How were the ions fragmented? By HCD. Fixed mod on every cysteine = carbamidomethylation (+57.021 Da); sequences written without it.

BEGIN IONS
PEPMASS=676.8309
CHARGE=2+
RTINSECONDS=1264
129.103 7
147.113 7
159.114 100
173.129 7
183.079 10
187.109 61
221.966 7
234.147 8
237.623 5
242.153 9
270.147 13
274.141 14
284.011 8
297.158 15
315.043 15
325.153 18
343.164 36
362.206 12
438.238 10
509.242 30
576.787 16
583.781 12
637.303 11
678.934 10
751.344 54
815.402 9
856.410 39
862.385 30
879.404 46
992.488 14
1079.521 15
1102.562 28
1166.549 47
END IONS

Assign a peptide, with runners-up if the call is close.
SVSSIQNQM(ox)QSK - 99%

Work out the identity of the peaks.
- 129.103: y(1)-H2O
- 147.113: y(1)
- 159.114: a(2)
- 187.109: b(2)
- 234.147: y(2)
- 242.153: internal-IQ
- 274.141: b(3)
- 343.164: b(4)-H2O
- 362.206: y(3)
- 509.242: y(4)
- 583.781: y(10)^2
- 637.303: y(5)
- 751.344: y(6)
- 815.402: y(7)-CH4SO
- 862.385: y(7)-NH3
- 879.404: y(7)
- 992.488: y(8)
- 1079.521: y(9)
- 1102.562: y(10)-CH4SO
- 1166.549: y(10)

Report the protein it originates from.
CDC42 small effector protein 2 (CDC42SE2, Q9NRR3), residues 52 to 63.